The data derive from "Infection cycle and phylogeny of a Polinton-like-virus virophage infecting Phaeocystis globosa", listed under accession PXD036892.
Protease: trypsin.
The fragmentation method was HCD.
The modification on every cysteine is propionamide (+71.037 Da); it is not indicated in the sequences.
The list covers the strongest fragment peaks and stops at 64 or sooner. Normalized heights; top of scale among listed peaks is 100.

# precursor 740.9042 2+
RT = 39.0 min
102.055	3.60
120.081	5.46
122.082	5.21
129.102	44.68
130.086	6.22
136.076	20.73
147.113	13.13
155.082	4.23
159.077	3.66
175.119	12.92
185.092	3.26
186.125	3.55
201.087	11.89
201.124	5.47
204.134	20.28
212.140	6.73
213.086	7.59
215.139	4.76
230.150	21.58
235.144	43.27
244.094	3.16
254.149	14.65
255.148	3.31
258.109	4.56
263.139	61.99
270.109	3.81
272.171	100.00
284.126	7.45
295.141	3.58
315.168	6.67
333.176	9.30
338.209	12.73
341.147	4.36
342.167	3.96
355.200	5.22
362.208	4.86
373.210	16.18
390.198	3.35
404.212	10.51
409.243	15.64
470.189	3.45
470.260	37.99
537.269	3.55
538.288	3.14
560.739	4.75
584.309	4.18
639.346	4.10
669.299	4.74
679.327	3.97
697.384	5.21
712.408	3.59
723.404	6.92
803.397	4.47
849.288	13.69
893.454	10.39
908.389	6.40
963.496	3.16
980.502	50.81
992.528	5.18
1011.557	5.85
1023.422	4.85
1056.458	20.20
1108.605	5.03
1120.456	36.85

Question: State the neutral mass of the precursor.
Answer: In daltons, 1479.794, from (m/z − 1.00728) × 2.

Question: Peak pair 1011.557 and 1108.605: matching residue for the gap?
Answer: The observed gap, 97.048, agrees with the residue mass of proline (P), 97.053.

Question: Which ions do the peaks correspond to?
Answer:
y1 +K: 147.113
y4 +PPE: 470.260
y5 +N: 584.309
y6 +L: 697.384
y9 +PAD: 980.502
b2 +AS: 159.077
b4 +LT: 373.210
b10: 1011.557
b11 +P: 1108.605
y1-H2O: 129.102
y1-NH3: 130.086
y9-NH3: 963.496
b3-H2O: 254.149
b4-H2O: 355.200
internal PAD: 284.126
Imm-E: 102.055

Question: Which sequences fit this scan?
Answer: ASLTKPADLNPPEK
Conf.: 99%

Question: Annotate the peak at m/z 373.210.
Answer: At m/z 373.210 the ion is b4, which denotes the first 4 residues (ASLT), charge 1+.

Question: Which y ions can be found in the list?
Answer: y1, y4, y5, y6 and y9.

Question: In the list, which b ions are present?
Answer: b2, b4, b10 and b11.

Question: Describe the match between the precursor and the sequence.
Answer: Calculation gives m/z 740.9039, hence an error of +0.4 ppm.